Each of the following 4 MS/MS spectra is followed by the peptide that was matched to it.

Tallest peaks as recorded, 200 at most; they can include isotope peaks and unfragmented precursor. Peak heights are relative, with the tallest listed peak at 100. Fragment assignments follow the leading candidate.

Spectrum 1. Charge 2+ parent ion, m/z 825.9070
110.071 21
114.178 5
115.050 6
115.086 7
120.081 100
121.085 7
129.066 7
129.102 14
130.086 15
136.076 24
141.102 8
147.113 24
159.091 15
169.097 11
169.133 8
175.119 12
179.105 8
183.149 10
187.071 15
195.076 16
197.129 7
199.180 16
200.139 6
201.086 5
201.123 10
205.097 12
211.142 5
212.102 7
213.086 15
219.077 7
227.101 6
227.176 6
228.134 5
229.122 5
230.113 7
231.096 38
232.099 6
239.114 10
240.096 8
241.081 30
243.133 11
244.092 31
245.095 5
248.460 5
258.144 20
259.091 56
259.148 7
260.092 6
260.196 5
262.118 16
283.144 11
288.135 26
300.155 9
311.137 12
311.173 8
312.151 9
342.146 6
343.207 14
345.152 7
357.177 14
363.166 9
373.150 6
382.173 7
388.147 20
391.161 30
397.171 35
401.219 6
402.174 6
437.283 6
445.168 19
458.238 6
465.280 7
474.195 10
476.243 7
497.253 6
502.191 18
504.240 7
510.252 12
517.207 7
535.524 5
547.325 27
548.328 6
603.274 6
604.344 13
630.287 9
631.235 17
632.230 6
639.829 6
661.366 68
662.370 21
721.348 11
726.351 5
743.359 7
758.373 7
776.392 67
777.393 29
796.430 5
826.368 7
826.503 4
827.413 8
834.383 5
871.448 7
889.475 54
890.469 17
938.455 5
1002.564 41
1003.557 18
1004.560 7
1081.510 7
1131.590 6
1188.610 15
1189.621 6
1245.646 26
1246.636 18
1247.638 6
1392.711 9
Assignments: 120.081 imm(F); 661.366 y6; 776.392 y7; 259.091 b2; 889.475 y8; 1002.564 y9; 231.096 a2; 244.092 internal GGE; 391.161 internal EFGG; 241.081 b2-H2O; 777.393 y7 13C; 547.325 y4; 288.135 internal PW[Trp->Kynurenin]; 1245.646 y12; 147.113 y1; 662.370 y6 13C; 388.147 b3-H2O; 445.168 b4-H2O; 502.191 b5-H2O; 631.235 b6-H2O; 262.118 internal FGG; 199.180 internal LI-CO; 187.071 internal GE; 159.091 imm(W); 130.086 y1-NH3; 129.102 y1-H2O; 357.177 internal GGEL; 604.344 y5; 205.097 internal FG; 243.133 internal EL; 300.155 internal GEL; 1392.711 y13; 345.152 internal GPW[Trp->Kynurenin]; 212.102 internal GGP; 121.085 imm(F) 13C; 402.174 internal GGPW[Trp->Kynurenin]; 548.328 y4 13C; 458.238 internal GPW[Trp->Kynurenin]L; 115.050 internal GG; 401.219 internal PW[Trp->Kynurenin]L; 260.092 b2 13C; 232.099 a2 13C; 227.176 internal LI; 260.196 y2; 245.095 internal GGE 13C
Best candidate: EEFGGELIDGGPW[Trp->Kynurenin]LK
Probability correct: 85%
Chemical formula: C75H111N17O25
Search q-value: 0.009
Neutral mass: 1649.799 Da

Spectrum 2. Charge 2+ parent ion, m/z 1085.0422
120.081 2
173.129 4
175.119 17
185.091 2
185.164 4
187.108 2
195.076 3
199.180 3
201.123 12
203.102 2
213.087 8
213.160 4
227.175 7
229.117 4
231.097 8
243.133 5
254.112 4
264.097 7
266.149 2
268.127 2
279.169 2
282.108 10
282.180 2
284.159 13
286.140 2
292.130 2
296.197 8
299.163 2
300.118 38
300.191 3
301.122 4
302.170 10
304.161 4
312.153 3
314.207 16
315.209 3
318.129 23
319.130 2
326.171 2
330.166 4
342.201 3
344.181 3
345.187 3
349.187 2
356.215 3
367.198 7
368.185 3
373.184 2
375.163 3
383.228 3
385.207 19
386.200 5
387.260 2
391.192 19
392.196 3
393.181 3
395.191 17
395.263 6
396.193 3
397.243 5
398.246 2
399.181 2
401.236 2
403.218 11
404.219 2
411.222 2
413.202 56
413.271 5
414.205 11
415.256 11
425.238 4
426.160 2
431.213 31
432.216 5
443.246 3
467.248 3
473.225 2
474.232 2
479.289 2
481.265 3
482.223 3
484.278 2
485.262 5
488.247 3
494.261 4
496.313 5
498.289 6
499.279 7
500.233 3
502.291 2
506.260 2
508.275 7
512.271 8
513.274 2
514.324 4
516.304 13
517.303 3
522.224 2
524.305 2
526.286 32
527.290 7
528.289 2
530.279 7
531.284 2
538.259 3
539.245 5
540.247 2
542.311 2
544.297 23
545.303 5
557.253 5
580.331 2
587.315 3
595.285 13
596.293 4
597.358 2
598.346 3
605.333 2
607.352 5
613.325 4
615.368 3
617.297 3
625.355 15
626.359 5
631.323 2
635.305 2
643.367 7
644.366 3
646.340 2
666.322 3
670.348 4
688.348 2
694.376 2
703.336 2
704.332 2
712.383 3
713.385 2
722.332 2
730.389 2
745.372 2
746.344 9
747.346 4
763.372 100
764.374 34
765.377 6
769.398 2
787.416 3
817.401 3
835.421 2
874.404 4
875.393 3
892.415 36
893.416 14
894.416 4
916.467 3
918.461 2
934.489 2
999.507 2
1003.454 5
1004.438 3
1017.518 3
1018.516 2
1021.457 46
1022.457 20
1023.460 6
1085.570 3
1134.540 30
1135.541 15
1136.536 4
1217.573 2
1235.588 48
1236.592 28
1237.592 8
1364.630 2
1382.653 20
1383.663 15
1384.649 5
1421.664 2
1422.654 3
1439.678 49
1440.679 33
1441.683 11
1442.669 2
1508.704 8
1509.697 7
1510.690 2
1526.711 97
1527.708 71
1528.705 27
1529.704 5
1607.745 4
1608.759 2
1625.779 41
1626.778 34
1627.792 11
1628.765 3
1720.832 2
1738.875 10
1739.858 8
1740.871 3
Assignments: 763.372 y7; 1526.711 y14; 1527.708 y14 13C; 413.202 b4-H2O; 1439.678 y13; 1235.588 y11; 1021.457 y9; 1625.779 y15; 300.118 b3-H2O; 892.415 y8; 1626.778 y15 13C; 764.374 y7 13C; 1440.679 y13 13C; 526.286 b5-H2O; 431.213 b4; 1134.540 y10; 1236.592 y11 13C; 1528.705 y14 13C2; 318.129 b3; 544.297 b5; 1022.457 y9 13C; 1382.653 y12; 391.192 y3; 175.119 y1; 314.207 internal SLL; 625.355 b6-H2O; 1135.541 y10 13C; 1383.663 y12 13C; 893.416 y8 13C; 284.159 internal TSL-H2O; 516.304 a5; 595.285 y5; 201.123 internal SL; 1627.792 y15 13C2; 1441.683 y13 13C2; 414.205 b4-H2O 13C; 403.218 a4; 415.256 internal TSLL; 1738.875 y16; 302.170 internal TSL; 746.344 y7-NH3; 231.097 b2; 296.197 internal SLL-H2O; 1237.592 y11 13C2; 1508.704 y14-H2O; 213.087 b2-H2O; 227.175 internal LL; 527.290 b5-H2O 13C; 1509.697 y14-H2O 13C; 643.367 b6; 1023.460 y9 13C2; 765.377 y7 13C2; 545.303 b5 13C; 243.133 internal IE; 1529.704 y14 13C3; 1003.454 y9-H2O; 626.359 b6-H2O 13C; 432.216 b4 13C; 173.129 internal SL-CO; 213.160 internal LV; 301.122 b3-H2O 13C; 874.404 y8-H2O; 1136.536 y10 13C2; 747.346 y7-NH3 13C; 596.293 y5 13C; 304.161 y2; 185.164 internal LV-CO; 894.416 y8 13C2; 666.322 y6; 712.383 b7-H2O; 538.259 y4; 344.181 internal TIE; 517.303 a5 13C; 199.180 internal LL-CO; 300.191 internal LVS; 1422.654 y13-NH3; 315.209 internal SLL 13C; 1004.438 y9-NH3; 875.393 y8-NH3; 392.196 y3 13C; 787.416 b8; 1017.518 b10-H2O; 615.368 a6; 644.366 b6 13C; 282.180 internal LVS-H2O; 187.108 internal VS; 1510.690 y14-H2O 13C2; 203.102 a2; 373.184 y3-H2O; 292.130 internal SGF; 713.385 b7-H2O 13C; 120.081 imm(F); 319.130 b3 13C; 404.219 a4 13C; 934.489 b9; 1217.573 y11-H2O; 1421.664 y13-H2O; 473.225 internal TIEE; 326.171 internal TIE-H2O; 528.289 b5-H2O 13C2; 1018.516 b10-H2O 13C
Best candidate: ETSLLVSGFTIEEPAGFSER
Probability correct: 99%
Chemical formula: C96H149N23O34
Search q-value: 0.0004
Neutral mass: 2168.070 Da

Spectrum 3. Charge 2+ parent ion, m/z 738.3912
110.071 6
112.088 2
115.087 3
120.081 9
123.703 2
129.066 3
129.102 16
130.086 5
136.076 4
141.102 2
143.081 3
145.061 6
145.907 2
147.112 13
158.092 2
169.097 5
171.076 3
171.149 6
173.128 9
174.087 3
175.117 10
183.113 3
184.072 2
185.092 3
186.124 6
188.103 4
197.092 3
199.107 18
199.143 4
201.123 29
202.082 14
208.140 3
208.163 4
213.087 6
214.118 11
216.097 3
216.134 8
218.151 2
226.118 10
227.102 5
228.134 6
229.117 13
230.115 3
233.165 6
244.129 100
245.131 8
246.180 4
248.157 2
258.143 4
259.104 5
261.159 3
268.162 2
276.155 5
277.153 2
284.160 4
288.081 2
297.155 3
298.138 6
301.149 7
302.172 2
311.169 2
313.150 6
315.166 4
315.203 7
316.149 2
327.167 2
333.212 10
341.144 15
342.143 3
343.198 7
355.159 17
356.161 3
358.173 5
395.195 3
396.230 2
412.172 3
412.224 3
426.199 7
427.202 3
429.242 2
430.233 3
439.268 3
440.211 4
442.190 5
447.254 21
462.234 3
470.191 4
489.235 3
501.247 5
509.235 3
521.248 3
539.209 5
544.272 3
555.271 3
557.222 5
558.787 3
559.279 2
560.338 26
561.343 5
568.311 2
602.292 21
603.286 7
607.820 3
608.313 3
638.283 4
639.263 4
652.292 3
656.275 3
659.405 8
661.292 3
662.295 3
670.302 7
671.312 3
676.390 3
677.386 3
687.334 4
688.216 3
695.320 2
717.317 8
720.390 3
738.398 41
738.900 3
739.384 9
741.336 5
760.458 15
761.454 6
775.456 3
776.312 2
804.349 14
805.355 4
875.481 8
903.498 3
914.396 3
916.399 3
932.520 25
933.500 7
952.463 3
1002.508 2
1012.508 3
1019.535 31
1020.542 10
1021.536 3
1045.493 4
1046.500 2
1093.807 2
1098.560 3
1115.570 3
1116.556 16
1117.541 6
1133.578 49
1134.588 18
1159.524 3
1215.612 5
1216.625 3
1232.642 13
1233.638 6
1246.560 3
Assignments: 244.129 b3; 1133.578 y11; 1019.535 y10; 201.123 internal TV; 560.338 y5; 447.254 y4; 1134.588 y11 13C; 129.102 y1-H2O; 1116.556 y11-NH3; 760.458 y7; 202.082 internal NS; 147.112 y1; 1232.642 y12; 214.118 internal VN; 1020.542 y10 13C; 226.118 b3-H2O; 333.212 y3; 173.128 internal TV-CO; 216.134 a3; 245.131 b3 13C; 659.405 y6; 875.481 y8; 343.198 b4; 301.149 internal VNS; 315.203 y3-H2O; 145.061 b2; 298.138 internal DTV-H2O; 186.124 internal VN-CO; 228.134 internal LN; 171.149 internal VV-CO; 1233.638 y12 13C; 561.343 y5 13C; 1215.612 y12-NH3; 358.173 internal VNSG; 130.086 y1-NH3; 259.104 internal NSG; 440.211 b5-NH3; 246.180 y2; 199.143 internal VV; 315.166 internal LNS; 430.233 y4-NH3; 1115.570 y11-H2O; 174.087 internal NS-CO; 297.155 internal LNS-H2O; 544.272 b6; 1216.625 y12-NH3 13C; 607.820 y12-H2O++; 183.113 internal TV-H2O; 608.313 y12-NH3++; 429.242 y4-H2O; 184.072 internal NS-H2O; 316.149 internal DTV; 1002.508 y10-NH3
Best candidate: SGVVNSGDTVLNSVK
Probability correct: 99%
Chemical formula: C61H106N18O24
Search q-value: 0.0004
Neutral mass: 1474.768 Da

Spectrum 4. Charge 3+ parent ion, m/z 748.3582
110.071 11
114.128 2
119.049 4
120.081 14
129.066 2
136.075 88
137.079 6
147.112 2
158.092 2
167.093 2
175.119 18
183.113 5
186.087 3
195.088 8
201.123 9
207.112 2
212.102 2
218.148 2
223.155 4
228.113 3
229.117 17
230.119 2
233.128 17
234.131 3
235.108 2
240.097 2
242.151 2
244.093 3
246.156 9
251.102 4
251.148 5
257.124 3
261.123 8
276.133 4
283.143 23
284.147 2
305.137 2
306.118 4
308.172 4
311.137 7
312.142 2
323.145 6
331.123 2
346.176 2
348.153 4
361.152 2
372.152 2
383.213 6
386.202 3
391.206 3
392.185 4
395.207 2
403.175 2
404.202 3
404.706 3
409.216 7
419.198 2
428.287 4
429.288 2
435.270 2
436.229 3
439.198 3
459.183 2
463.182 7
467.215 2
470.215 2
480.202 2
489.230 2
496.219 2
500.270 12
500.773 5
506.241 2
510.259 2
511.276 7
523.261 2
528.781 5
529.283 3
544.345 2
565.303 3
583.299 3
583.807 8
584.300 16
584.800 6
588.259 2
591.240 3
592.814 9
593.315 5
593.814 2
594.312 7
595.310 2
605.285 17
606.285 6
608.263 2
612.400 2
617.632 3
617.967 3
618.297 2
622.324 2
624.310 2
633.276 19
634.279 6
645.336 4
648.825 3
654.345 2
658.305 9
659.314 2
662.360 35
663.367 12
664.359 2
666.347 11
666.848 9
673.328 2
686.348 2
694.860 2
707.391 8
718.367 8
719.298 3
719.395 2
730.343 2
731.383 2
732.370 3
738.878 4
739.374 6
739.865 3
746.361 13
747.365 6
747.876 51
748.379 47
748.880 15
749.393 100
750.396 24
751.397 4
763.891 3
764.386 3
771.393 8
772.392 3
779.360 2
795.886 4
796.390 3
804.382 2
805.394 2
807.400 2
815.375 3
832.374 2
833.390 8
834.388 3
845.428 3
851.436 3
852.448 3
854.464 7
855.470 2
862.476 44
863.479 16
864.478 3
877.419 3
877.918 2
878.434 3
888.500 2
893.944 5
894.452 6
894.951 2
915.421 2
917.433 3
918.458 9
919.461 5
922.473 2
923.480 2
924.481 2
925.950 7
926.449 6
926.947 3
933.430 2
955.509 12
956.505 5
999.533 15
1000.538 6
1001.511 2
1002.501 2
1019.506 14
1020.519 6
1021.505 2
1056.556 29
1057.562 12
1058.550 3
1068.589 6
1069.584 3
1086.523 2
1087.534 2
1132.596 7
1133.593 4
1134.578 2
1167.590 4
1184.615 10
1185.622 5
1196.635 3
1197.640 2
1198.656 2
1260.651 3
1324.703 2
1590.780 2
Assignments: 136.075 imm(Y); 175.119 y1; 229.117 b2; 120.081 imm(F); 1019.506 y8; 955.509 y8-CH4SO; 110.071 imm(H); 918.458 y7; 658.305 y5; 201.123 a2; 246.156 y2; 771.393 y6; 707.391 y6-CH4SO; 854.464 y7-CH4SO; 511.276 y4; 463.182 internal PYSD; 594.312 y5-CH4SO; 1132.596 y9; 925.950 y15++; 894.452 y15-CH4SO++ 13C; 383.213 y3; 1068.589 y9-CH4SO; 926.449 y15++ 13C; 137.079 imm(Y) 13C; 956.505 y8-CH4SO 13C; 893.944 y15-CH4SO++; 919.461 y7 13C; 348.153 internal PYS; 795.886 y13++; 392.185 b3; 1133.593 y9 13C; 1069.584 y9-CH4SO 13C; 719.298 internal PYSDQQ; 926.947 y15++ 13C2; 877.419 y14++; 763.891 y13-CH4SO++; 772.392 y6 13C; 591.240 internal PYSDQ; 617.967 y15+++ 13C; 386.202 y6++; 764.386 y13-CH4SO++ 13C; 1260.651 y10; 796.390 y13++ 13C; 617.632 y15+++; 917.433 y15-NH3++; 855.470 y7-CH4SO 13C; 230.119 b2 13C; 372.152 internal DQQ; 877.918 y14++ 13C; 618.297 y15+++ 13C2; 459.183 internal SDQQ; 158.092 y1-NH3; 694.860 y11++; 894.951 y15-CH4SO++ 13C2; 659.314 y5 13C; 331.123 internal SDQ; 510.259 y8++; 1590.780 y13; 1001.511 y8-H2O; 1324.703 y11-CH4SO; 595.310 y5-CH4SO 13C; 686.348 y11-NH3++; 489.230 b4; 622.324 y10-NH3++
Best candidate: LDYPYSDQQLTFLM[Oxidation]QHAR at M+1
Probability correct: 99%
Chemical formula: C100H148N26O31S
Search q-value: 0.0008
Neutral mass: 2242.053 Da (M+1 peak)

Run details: The enzyme used for digestion was trypsin. Instrument used: Q Exactive. Fragmentation used: HCD.